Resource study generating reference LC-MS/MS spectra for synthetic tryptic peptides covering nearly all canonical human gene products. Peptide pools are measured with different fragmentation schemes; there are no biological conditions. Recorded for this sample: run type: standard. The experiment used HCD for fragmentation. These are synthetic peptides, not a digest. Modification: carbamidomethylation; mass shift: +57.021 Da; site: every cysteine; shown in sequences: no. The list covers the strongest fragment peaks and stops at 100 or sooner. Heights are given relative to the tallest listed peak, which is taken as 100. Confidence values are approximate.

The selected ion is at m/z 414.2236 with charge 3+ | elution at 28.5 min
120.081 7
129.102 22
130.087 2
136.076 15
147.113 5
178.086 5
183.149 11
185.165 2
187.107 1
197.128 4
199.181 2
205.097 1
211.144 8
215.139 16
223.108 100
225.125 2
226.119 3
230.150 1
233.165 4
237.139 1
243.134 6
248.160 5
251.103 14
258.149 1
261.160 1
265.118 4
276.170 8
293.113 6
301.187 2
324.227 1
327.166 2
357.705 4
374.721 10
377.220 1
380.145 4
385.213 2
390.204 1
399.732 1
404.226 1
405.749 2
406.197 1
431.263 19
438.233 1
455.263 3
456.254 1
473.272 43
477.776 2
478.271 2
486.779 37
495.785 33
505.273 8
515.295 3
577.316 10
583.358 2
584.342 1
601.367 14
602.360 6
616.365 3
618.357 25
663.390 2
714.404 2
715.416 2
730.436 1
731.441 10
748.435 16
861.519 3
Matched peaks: 120.08: imm. F, 129.10: y1-18, 130.09: y1-17, 136.08: imm. Y, 147.11: y1, 215.14: EL-28 internal, 223.11: a2, 225.13: EL-18 internal, 226.12: PQ internal, 230.15: y2-18, 233.17: LF-28 internal, 237.14: y4^2, 243.13: EL internal, 248.16: y2, 251.10: b2, 261.16: LF internal, 265.12: YE-28 internal, 276.17: FK internal, 293.11: YE internal, 301.19: y5^2, 327.17: PQT internal, 374.72: y6^2, 380.15: b3, 385.21: y9^3, 390.20: ELF internal, 406.20: YEL internal, 431.26: y7^2, 455.26: y4-18, 473.27: y4, 486.78: y8-18^2, 495.79: y8^2, 577.32: y9^2, 583.36: y5-18, 584.34: y5-17, 601.37: y5, 748.44: y6, 861.52: y7
Best candidate: SYELFKPQTK (prob. 0.99)
Calculated mass: 1239.6499 Da; Backbone bonds with an ion: 8 of 9; Observed mass: 1239.649 Da; Order not fixed by the main ion series: P7-Q8